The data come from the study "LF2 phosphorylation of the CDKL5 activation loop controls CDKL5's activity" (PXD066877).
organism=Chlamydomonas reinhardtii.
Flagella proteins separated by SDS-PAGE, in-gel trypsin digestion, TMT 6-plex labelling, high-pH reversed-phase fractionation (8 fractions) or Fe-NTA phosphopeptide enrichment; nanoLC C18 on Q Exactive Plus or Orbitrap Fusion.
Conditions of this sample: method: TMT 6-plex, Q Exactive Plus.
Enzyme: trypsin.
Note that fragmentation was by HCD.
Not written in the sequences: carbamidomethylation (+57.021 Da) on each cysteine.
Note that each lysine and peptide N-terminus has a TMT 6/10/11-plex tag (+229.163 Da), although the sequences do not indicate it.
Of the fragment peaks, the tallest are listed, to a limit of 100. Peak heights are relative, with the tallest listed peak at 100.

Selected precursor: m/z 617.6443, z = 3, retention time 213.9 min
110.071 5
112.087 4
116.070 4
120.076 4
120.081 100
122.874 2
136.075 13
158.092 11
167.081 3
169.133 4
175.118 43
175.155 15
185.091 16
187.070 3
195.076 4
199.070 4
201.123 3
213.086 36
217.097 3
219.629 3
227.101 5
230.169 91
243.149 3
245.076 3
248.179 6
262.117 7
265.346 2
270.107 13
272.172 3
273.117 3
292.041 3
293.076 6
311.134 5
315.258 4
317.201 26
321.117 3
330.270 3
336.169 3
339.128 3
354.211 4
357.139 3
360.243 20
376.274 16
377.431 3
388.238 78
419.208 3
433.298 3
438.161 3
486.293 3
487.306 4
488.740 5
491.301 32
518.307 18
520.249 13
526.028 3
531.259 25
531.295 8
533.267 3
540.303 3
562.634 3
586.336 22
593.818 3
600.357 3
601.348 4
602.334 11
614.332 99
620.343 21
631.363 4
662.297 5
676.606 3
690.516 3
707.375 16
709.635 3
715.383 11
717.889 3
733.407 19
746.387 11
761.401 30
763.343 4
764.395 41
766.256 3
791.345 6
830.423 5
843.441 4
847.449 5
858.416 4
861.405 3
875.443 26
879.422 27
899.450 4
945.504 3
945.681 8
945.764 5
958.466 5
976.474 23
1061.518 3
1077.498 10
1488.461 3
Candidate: SAPEFNPDGSEKD (0.99)
Calculated monoisotopic mass: 1849.9100 Da; Share of listed intensity explained: 68%; Bonds covered: 10 of 12; Species: Chlamydomonas reinhardtii; Termini: one end was not made by the enzyme
Explained peaks: Imm-F 120.081 | b4 614.332 | cleaved tag 230.169 | b2 388.238 | y5 764.395 | int(PD) 213.086 | y2 491.301 | b5 761.401 | y6 879.422 | b1 317.201 | b6 875.443 | y7 976.474 | a4 586.336 | y3 620.343 | a2 360.243 | a5 733.407 | int(PD-CO) 185.091 | y4 707.375 | int(PDG) 270.107 | y5-H2O 746.387 | y3-H2O 602.334 | int(FN) 262.117 | y7-H2O 958.466 | int(PE) 227.101 | a6 847.449 | y7++ 488.740 | int(GSEK) 631.363 | int(EK) 487.306 | int(PDGSEK) 843.441 | b6-NH3 858.416 | y6-H2O 861.405 | int(PDGS) 357.139